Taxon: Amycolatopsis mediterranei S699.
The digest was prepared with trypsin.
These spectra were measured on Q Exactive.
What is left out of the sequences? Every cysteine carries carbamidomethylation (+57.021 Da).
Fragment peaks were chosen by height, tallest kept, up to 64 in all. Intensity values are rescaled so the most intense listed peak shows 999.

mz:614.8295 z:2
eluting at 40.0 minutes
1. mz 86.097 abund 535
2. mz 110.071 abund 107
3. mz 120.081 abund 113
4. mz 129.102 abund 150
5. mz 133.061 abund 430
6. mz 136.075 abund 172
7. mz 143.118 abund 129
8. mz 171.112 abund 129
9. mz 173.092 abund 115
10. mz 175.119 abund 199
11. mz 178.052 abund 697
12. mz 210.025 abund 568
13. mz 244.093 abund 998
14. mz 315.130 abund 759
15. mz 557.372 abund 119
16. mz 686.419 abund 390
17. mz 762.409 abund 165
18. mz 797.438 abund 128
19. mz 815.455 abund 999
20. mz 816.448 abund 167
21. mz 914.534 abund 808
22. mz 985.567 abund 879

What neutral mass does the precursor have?
1227.644 Da, the result of (m/z minus 1.00728) times 2.

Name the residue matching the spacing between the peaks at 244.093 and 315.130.
The peaks are 71.037 apart, matching alanine (A) with residue mass 71.037.

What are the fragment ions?
86.097: immonium L/I, 143.118: int. AV-CO, 171.112: int. AV, 175.119: y1, 244.093: b2, 315.130: b3, 557.372: y5, 686.419: y6, 815.455: y7, 914.534: y8, 985.567: y9

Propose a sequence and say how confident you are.
DQAVEELAVVR (prob. 0.99)

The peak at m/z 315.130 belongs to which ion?
The peak at m/z 315.130 is assigned to b3, which represents the first 3 residues (DQA), charge 1+.

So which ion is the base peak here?
The identity of the m/z 815.455 peak is y7: the last 7 residues (EELAVVR), charge 1+.

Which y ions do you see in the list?
y1, y5, y6, y7, y8 and y9.

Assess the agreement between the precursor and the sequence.
Since the calculated m/z is 614.8302, the error works out to -1.2 ppm.